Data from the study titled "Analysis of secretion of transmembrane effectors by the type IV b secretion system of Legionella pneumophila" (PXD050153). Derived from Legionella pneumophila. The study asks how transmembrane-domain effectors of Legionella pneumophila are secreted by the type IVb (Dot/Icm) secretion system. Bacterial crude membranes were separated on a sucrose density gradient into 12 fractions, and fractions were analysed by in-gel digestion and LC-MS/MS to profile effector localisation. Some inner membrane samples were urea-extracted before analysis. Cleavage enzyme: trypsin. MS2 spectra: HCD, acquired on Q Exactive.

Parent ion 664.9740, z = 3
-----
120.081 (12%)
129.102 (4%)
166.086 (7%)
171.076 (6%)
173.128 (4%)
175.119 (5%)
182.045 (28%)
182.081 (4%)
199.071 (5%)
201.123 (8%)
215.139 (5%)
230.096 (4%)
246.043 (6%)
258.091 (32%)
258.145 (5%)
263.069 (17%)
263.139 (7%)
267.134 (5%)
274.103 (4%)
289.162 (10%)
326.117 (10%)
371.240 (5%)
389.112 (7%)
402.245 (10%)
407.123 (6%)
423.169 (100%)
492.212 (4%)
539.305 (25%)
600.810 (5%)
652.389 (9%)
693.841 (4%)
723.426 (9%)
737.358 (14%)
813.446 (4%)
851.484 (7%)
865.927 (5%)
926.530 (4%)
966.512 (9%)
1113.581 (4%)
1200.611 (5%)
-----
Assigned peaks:
ion	m/z
imm. F	120.081
y1+	175.119
b2-CH4SO+	199.071
int. SGI	258.145
b2+	263.069
int. SAD	274.103
y2+	289.162
b4-H2O+	389.112
y3+	402.245
b4+	407.123
y4+	539.305
y10++	600.810
y5+	652.389
y12++	693.841
y6+	723.426
y13++	737.358
y7+	851.484
y16++	865.927
y8+	966.512
y9+	1113.581
y10+	1200.611
Peptide: DM[Oxidation]SGISADSFDQAIHINR
Confidence: 99%
Elemental formula: C82H129N25O31S
Calculated mass: 1991.9007 Da
Precursor error: -0.3 ppm
Bond coverage: 14 of 17
Neutral mass: 1991.900 Da
Cleavage: one end was not made by the enzyme
Order not fixed by the main ion series: D1-M2, S3-G4, A7-D8